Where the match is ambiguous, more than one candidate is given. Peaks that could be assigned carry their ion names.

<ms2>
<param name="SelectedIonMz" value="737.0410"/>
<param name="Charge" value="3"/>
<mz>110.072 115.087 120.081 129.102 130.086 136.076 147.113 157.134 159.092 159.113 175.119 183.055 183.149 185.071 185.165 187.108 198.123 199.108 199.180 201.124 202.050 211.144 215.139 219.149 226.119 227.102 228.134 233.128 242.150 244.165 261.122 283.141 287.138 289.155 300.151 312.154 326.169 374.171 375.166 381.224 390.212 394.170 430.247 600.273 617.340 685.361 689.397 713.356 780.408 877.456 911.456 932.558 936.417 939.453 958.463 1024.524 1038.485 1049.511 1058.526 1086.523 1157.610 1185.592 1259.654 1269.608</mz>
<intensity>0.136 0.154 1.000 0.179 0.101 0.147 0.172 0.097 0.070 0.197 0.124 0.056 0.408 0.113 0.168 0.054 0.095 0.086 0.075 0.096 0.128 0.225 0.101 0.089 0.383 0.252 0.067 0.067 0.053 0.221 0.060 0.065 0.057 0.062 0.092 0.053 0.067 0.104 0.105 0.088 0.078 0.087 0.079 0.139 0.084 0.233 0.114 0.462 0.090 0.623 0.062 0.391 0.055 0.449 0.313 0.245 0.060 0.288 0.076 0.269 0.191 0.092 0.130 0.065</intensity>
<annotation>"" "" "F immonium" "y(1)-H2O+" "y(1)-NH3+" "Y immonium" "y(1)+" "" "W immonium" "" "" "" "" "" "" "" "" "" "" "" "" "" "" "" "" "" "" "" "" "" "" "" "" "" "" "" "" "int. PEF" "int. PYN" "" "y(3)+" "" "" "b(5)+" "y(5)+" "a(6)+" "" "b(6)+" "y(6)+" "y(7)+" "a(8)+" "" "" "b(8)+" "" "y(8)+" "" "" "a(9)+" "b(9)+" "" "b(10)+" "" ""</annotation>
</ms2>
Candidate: REEQGLPEFVFPYNLGWK
Est. probability: 0.99
Not ruled out: none
Mods: none
Precursor error: +0.4 ppm
Explained intensity: 45%
Measured neutral mass: 2208.101 Da
Order taken from the database: R1-G5, P7-E8, N14-L15, G16-W17

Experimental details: The study's record names Spodoptera frugiperda and Trichoplusia ni. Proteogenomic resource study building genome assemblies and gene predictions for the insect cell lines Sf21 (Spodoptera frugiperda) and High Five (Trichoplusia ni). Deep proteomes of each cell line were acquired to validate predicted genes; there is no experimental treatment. Recorded for this sample: strain: Sf21; material: cells; extract: tryptic peptides, high pH reversed-phase prefractionated; method: MaxQuant Andromeda peak list, HCD FTMS. The proteins underwent trypsin digestion. The peak lists were processed by MaxQuant, which moves fragments of known charge to their 1+ m/z.